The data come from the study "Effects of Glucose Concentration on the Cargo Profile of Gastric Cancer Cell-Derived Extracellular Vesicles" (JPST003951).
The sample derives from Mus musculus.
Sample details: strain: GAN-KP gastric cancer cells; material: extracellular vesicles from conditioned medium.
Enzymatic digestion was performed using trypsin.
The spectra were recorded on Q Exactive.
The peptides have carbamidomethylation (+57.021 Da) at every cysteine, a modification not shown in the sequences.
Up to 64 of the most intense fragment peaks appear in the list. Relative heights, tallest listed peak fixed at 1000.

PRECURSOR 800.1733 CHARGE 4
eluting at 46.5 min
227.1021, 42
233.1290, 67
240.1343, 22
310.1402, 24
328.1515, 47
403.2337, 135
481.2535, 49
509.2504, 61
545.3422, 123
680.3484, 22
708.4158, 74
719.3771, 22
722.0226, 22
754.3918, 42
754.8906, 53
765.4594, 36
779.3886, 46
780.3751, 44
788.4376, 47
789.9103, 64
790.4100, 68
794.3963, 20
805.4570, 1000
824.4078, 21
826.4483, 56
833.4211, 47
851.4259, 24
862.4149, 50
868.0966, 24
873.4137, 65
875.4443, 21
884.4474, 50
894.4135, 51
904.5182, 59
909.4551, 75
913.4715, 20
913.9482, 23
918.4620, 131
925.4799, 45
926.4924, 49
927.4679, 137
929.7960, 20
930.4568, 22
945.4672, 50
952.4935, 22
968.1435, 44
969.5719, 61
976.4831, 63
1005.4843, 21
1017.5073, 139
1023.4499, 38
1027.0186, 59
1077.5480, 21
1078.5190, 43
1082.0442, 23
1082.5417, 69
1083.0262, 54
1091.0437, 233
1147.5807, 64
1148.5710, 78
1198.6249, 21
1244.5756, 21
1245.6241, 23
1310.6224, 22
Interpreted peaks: int. PTE-H2O (310.1402) | int. PTE (328.1515) | y7 2+ (403.2337) | y5 (545.3422) | y6 (708.4158) | b14 2+ (754.3918) | b14 2+ 13C (754.8906) | y7-NH3 (788.4376) | b15 2+ (789.9103) | b15 2+ 13C (790.4100) | y7 (805.4570) | b16-H2O 2+ (824.4078) | b7 (826.4483) | b16 2+ (833.4211) | b17-NH3 2+ (875.4443) | y8 (904.5182) | b18-H2O 2+ (918.4620) | b18 2+ (927.4679) | b20-H2O 2+ (1017.5073) | b21-H2O 2+ (1082.0442) | b21-NH3 2+ (1082.5417) | b21 2+ (1091.0437) | b22 2+ (1147.5807) | b11 (1198.6249) | b24 2+ (1245.6241)
Putative peptide: ITNNVQRPGFATHAASTSPTELVPYGLSLR, probability 90%
Molecular formula: C141H225N41O44; Precursor error: +0.4 ppm; Share of listed intensity explained: 63%; Backbone bonds with an ion: 11 of 29